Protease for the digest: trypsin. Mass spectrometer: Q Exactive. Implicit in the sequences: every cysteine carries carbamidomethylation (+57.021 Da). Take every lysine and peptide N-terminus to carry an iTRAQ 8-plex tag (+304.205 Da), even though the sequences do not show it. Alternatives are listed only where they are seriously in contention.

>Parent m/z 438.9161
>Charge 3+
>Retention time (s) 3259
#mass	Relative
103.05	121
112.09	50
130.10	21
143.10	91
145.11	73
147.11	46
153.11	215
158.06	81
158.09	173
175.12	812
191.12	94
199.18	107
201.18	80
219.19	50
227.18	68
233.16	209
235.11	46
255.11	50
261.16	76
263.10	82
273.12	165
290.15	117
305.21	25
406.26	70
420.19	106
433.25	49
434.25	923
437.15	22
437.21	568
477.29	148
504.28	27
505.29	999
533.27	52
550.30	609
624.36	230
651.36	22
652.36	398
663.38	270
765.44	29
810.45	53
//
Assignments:
175.12 y1 +R
290.15 y2 +D
437.21 y3 +F
550.30 y4 +L
663.38 y5 +L
810.45 y6 +F
434.25 b1 +E
505.29 b2 +A
652.36 b3 +F
765.44 b4 +L
158.09 y1-NH3
273.12 y2-NH3
420.19 y3-NH3
533.27 y4-NH3
406.26 a1
477.29 a2
624.36 a3
199.18 int(LL-CO)
227.18 int(LL)
233.16 int(FL-CO)
235.11 int(FD-CO)
261.16 int(FL)
263.10 int(FD)
112.09 immonium R-NH3
305.21 cleaved tag
Best match: EAFLLFDR [very strong, 99%]
Mods: only the fixed ones
Precursor error: -1.6 ppm
Observed mass: 1313.726 Da